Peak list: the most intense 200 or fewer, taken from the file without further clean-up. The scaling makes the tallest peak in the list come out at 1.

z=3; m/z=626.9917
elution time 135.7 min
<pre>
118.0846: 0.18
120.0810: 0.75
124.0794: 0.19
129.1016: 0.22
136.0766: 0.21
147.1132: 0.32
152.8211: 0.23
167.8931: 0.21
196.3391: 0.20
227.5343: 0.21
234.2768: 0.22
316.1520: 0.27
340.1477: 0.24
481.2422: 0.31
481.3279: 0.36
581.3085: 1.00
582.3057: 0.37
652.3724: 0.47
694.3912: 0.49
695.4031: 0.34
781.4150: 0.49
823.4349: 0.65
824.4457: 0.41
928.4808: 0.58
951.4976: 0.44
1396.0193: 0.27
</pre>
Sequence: (fo)-VRPAELEQFESTIGFK - very low
Precursor neutral mass: 1877.953 Da
Fragment matches: 120.08 = imm F; 129.10 = y1-H2O; 147.11 = y1; 581.31 = b5; 652.37 = y6; 694.39 = b6; 781.42 = y7; 823.43 = b7; 824.45 = b7+i; 928.48 = y8; 951.50 = b8

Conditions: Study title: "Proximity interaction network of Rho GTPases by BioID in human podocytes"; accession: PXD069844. Taxonomy: Homo sapiens. Conditions of this sample: material: immortalized podocytes, streptavidin pulldown; treatment: BioID bait Rac1; genotype: wild type. For digestion, trypsin was used. The measurements were made on Orbitrap Fusion.